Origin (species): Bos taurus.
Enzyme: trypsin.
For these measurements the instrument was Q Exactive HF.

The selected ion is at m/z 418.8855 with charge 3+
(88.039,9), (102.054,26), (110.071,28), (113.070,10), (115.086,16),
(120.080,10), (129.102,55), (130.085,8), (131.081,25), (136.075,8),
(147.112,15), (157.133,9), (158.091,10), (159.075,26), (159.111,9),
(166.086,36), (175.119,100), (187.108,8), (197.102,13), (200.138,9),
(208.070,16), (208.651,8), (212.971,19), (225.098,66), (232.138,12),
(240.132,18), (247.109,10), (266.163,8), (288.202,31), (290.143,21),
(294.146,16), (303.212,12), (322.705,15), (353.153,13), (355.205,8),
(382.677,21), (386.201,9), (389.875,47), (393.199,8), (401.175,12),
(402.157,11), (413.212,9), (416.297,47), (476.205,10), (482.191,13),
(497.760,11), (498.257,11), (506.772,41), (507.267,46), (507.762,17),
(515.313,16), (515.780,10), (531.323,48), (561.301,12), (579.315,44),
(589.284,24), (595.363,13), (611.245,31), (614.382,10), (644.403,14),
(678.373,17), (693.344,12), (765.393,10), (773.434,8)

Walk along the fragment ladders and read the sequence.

In neutral form, the 3+ precursor at m/z 418.8855 has a mass of 1253.635 Da.

y ions read from the C-terminal end; the starting point is water plus a proton (19.018):
y1 175.119: +156.101 = R
y2 288.202: +113.083 = L/I
y3 416.297: +128.095 = K
y4 531.323: +115.026 = D
y5 644.403: +113.080 = L/I
Mass difference, last y ion to MH+: 610.24 = an unresolved gap

b ions in order from the N-terminus, measured from a proton (1.007):
b2 225.098: +224.091 = a gap (could be H + S, in either order)
b3 353.153: +128.055 = Q
b4 482.191: +129.038 = E
b5 611.245: +129.054 = E

Result: [gap 224.091]QEELDKLR, incomplete where a mass is shown. Mass does not tell L from I, so L stands for either.

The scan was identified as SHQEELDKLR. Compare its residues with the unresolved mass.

Gap 224.091 -> SH (224.091)
The peptide's calculated mass is 1253.636 Da.

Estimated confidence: 99%
Peak annotations: imm(D) (88.039); imm(E) (102.054); imm(H) (110.071); y1-NH3 (158.091); y1 (175.119); a2 (197.102); y3-NH3(2+) (200.138); y3(2+) (208.651); b2 (225.098); y4(2+) (266.163); y2 (288.202); y5(2+) (322.705); b3 (353.153); y9(3+) (389.875); p-NH3(3+) (413.212); y3 (416.297); b4 (482.191); y8-H2O(2+) (506.772); y8-NH3(2+) (507.267); y8(2+) (515.780); y4 (531.323); b5 (611.245); y5 (644.403)